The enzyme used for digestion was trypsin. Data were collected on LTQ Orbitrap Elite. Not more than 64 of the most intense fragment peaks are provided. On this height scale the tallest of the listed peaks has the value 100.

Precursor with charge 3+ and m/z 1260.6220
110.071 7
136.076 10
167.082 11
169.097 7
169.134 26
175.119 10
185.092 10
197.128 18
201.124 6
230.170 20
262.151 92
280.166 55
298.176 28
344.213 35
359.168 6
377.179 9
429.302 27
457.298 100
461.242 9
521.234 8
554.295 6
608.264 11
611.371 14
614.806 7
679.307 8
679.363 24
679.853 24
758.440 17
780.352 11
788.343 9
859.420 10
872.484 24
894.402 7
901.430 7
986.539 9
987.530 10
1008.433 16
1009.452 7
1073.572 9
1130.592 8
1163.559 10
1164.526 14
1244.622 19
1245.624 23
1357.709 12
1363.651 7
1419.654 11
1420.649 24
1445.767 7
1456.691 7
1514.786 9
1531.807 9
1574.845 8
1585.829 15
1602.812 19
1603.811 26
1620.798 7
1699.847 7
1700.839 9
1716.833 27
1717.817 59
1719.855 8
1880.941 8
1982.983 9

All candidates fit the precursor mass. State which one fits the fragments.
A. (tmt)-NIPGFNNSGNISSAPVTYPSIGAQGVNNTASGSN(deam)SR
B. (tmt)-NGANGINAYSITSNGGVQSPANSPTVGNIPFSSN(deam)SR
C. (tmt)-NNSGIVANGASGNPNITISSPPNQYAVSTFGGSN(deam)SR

(A)

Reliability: near certain
Interpreted peaks: b2 457.298; y2 262.151; y18 1717.817; internal-PVT-H2O 280.166; b1 344.213; internal-PVT 298.176; a2 429.302; b14 iso1 1603.811; internal-PV-CO 169.134; y15 1420.649; b6 872.484; b10 iso1 1245.624; intact tag 230.170; b14 1602.812; b10 1244.622; internal-PV 197.128; b5 758.440; y10 1008.433; y12 1164.526; b4 611.371; b11 1357.709; y8 780.352; y6 608.264; internal-PS-H2O 167.082; internal-PS 185.092; imm. Y 136.076; y18 2+ 859.420; y1 175.119; b8 1073.572; y3 377.179; internal-PVTY 461.242; b15 iso1 1700.839; b7 986.539; y7 679.307; y5 521.234; b9 1130.592; internal-AP 169.097; y9 894.402; b15 1699.847; internal-PSIGAQ 554.295; y3-H2O 359.168; internal-IS 201.124